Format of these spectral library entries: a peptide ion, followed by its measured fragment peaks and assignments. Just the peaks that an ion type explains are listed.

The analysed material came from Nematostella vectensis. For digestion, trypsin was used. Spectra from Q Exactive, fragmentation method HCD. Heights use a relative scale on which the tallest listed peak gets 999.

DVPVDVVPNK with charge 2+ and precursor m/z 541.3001
84.08	363	immonium K-NH3
129.10	668	y_1-H2O
130.09	170	y_1-NH3
147.11	316	y_1
187.11	975	a_2
215.10	191	b_2
312.16	234	b_3
340.20	94	y_3-H2O
341.18	83	y_3-NH3
358.21	840	y_3
411.22	274	b_4
434.25	999	y_8++
457.27	114	y_4
510.29	154	PVDVV internal
556.34	95	y_5
671.37	576	y_6
770.44	178	y_7
867.49	126	y_8
Confidence: 99%